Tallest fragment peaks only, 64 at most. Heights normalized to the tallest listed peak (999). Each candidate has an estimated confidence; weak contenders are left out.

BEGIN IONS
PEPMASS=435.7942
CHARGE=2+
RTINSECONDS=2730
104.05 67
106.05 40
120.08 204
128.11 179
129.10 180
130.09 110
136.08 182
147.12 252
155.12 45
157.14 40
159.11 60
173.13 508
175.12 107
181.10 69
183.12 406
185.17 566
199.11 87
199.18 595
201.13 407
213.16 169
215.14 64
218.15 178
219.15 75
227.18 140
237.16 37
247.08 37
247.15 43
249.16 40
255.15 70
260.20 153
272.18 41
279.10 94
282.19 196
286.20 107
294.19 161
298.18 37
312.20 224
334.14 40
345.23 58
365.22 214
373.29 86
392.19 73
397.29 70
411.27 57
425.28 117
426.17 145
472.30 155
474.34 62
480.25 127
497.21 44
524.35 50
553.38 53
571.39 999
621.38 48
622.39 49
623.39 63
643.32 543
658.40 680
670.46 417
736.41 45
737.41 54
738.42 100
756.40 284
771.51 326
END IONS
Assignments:
y5 571.39
a2 173.13
y6 670.46
b2 201.13
b2-H2O 183.12
y7 771.51
y1 147.12
internal PTI 312.20
b3-H2O 282.19
y1-H2O 129.10
internal PTI-H2O 294.19
y2 260.20
internal PTII 425.28
y1-NH3 130.09
y5++ 286.20
y3 373.29
y4 474.34
internal VPTI 411.27
y5-H2O 553.38
internal TVP 298.18
Candidates:
1) VTVPTIIK, probability 0.99
Modifications: none
Calculated mass: 869.5586 Da
Error: +17.5 ppm
Matched intensity: 44%
Bonds covered: 7 of 7
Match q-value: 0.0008
Measured neutral mass: 869.574 Da

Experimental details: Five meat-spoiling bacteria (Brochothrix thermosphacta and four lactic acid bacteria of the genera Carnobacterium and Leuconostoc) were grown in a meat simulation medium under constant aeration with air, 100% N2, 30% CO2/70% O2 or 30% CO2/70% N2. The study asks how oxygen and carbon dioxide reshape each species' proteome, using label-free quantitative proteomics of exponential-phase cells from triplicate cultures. Digestion enzyme: trypsin. These are HCD spectra acquired on Q Exactive HF-X.